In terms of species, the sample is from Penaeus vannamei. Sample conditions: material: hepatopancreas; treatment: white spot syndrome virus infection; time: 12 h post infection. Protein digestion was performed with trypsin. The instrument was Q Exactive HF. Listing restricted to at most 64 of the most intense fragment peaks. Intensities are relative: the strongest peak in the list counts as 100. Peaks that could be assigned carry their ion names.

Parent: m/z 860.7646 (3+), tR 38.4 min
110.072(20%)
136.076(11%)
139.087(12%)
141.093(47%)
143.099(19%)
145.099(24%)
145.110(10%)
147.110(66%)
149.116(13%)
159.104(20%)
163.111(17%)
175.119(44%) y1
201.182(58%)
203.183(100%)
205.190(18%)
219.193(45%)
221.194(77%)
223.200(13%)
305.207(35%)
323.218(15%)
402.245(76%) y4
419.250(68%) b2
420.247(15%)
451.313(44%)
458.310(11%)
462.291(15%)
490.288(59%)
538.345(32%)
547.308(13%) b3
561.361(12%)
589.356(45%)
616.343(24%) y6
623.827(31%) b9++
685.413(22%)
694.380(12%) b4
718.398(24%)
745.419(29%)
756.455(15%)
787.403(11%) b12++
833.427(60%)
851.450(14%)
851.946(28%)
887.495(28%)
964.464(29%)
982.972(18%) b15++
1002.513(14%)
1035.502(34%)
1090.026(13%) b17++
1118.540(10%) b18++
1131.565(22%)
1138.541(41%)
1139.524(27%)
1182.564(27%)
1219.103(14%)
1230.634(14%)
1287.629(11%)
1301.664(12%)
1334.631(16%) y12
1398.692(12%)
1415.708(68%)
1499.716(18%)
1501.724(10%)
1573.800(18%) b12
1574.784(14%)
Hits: {"(+304.21)-GGQFPSRPDNVNFEDVDGVAR": 0.85}
Modified residues: an iTRAQ 8-plex tag on the N-terminus
Elemental formula: C104[13C]7H170N33[15N]O37
Calculated mass: 2579.2671 Da
Backbone bonds with an ion: 9 of 20
Precursor neutral mass: 2579.272 Da
Cleavage: one end was not made by the enzyme
Stretches of unproven order: G1-G2, P5-D9, N10-N12, F13-D15, V16-D17, V19-A20